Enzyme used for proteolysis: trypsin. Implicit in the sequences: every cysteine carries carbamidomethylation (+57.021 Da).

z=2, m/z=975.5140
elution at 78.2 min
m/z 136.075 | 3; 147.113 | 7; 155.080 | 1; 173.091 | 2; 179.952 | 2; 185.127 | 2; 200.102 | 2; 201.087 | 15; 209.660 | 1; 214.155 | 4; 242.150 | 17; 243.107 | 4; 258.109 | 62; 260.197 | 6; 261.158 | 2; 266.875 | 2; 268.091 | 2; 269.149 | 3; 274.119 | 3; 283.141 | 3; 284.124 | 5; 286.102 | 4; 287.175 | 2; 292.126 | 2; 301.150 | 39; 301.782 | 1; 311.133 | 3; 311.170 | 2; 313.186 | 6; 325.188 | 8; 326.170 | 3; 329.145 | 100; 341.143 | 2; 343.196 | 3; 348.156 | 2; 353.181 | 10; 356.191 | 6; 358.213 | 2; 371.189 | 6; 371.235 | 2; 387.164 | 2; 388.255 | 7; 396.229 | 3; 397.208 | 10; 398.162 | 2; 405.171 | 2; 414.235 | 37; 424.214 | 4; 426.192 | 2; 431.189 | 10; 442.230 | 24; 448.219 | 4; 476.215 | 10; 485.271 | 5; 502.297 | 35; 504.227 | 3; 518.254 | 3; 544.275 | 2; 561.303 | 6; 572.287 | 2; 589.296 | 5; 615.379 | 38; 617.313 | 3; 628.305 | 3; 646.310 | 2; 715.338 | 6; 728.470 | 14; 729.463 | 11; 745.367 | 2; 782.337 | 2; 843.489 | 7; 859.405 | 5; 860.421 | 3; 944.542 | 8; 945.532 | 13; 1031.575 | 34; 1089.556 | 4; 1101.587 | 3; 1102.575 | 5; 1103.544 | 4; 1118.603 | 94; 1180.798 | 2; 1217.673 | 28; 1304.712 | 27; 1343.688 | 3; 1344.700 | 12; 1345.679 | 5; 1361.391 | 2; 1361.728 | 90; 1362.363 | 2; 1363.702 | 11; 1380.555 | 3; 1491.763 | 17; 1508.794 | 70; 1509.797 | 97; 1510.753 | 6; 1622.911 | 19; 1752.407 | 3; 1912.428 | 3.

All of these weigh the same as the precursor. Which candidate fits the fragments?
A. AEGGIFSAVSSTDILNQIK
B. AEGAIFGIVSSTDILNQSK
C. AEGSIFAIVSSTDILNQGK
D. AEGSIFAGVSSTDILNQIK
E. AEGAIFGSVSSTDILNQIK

Candidate E. Compare the matched b and y ions: 13 for A, 10 for B, 3 for C, 13 for D and 19 for E.

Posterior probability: 0.99
Ions assigned: 147.11: y1; 173.09: a2; 185.13: int. AI; 201.09: b2; 214.16: int. QI-CO; 242.15: int. QI; 243.11: int. NQ; 258.11: b3; 260.20: y2; 261.16: int. IF; 274.12: int. FGS-H2O; 292.13: int. FGS; 301.15: a4; 311.13: b4-H2O; 329.15: b4; 356.19: int. LNQ; 388.26: y3; 414.24: a5; 424.21: b5-H2O; 442.23: b5; 485.27: y4-NH3; 502.30: y4; 561.30: a6; 589.30: b6; 615.38: y5; 628.31: b7-H2O; 715.34: b8-H2O; 728.47: y6; 843.49: y7; 944.54: y8; 1031.58: y9; 1101.59: y10-NH3; 1118.60: y10; 1217.67: y11; 1304.71: y12; 1344.70: y13-NH3; 1361.73: y13; 1491.76: y14-NH3; 1508.79: y14; 1509.80: y14 M+1